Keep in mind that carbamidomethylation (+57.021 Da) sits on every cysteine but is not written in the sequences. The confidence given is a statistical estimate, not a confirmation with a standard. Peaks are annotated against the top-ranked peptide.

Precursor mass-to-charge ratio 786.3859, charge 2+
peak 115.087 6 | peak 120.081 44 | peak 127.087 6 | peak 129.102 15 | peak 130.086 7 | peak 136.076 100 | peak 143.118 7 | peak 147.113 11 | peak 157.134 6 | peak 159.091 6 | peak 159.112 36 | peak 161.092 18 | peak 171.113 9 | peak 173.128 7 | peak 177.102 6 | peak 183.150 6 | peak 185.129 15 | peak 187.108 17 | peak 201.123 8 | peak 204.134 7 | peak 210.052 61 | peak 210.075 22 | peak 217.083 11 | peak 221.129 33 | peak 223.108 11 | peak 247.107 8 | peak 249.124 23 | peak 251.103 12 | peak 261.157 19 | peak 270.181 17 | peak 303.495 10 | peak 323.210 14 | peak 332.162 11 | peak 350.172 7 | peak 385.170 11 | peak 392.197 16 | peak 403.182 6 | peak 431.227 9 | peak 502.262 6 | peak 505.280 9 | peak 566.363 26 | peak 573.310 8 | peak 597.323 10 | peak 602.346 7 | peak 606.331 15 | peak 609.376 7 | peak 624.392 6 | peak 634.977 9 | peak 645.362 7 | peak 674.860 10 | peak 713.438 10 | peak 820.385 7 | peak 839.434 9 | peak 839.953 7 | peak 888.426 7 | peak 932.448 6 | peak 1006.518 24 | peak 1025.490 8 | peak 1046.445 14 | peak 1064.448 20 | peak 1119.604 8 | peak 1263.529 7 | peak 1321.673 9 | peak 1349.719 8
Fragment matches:
* 147.113 = y1 +K
* 261.157 = y2 +N
* 392.197 = y3 +M
* 505.280 = y4 +I
* 606.331 = y5 +T
* 1006.518 = y9
* 1119.604 = y10 +I
* 1321.673 = y12 +N(deam)S
* 251.103 = b2 +YS
* 129.102 = y1-18
* 130.086 = y1-17
* 223.108 = a2
* 403.182 = int(SN(deam)SI)
* 136.076 = imm. Y
Top candidate: YSN(deam)SISEAITIMNK
Assignment confidence: 99%
Chemical formula: C67H110N16O25S; Theoretical neutral mass: 1570.7549 Da; Intensity explained: 29%; Observed mass: 1570.757 Da; Order not shown by the fragments: Y1-S2, N3-S4, S6-I9

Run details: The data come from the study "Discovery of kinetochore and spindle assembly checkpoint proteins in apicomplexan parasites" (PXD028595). The biological source of the sample is Plasmodium berghei anka. The experiment used Q Exactive HF as its mass spectrometer.